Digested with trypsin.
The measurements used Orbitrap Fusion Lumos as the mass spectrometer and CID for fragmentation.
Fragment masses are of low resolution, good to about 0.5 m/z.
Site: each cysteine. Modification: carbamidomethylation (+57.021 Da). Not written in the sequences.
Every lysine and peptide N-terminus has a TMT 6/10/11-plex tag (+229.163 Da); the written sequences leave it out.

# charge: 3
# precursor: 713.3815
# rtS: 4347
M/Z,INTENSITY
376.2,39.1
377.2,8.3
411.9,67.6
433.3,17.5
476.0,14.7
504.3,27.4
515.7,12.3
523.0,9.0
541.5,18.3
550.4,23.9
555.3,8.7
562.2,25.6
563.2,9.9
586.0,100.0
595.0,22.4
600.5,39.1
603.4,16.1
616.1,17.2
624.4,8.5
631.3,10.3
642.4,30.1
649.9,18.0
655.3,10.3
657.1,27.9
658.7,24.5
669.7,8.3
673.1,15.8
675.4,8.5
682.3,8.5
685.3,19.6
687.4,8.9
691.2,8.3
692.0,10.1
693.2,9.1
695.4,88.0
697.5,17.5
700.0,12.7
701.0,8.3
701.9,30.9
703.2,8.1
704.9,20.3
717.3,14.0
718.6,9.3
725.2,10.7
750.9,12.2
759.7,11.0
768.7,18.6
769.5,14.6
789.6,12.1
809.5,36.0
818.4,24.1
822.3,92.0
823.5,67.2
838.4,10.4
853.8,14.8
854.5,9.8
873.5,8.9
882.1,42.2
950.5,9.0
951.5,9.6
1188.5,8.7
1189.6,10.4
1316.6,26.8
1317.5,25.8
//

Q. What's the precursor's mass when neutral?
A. 2137.123 Da; that is (m/z − 1.00728) times 3.

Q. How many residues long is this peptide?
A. The peptide has 14 residues.

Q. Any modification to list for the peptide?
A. No, there is none to report.

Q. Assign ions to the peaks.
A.
- y(1), 376.2
- y(2), 562.2
- y(3), 725.2
- y(4), 822.3
- y(4)^2, 411.9
- y(5), 950.5
- y(12)^2, 818.4
- b(3), 616.1
- b(4), 717.3
- b(7)^2, 515.7
- b(9), 1188.5
- b(9)^2, 595.0
- b(10), 1316.6
- b(10)^2, 658.7
- b(13)^2, 882.1
- y(12)-H2O^2, 809.5
- b(8)-H2O^2, 550.4
- b(9)-H2O^2, 586.0
- b(10)-H2O^2, 649.9
- y(1) iso1, 377.2
- y(2) iso1, 563.2
- b(10) iso1, 1317.5

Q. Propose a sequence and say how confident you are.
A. WSITPDTSAQPYWK 99%

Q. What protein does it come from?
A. VLIG-type G domain-containing protein (LOC110255360, F1RMQ6), residues 2375 to 2388 (other genes whose proteins hold it: 7).

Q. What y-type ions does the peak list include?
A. y1, y2, y3, y4, y5 and y12.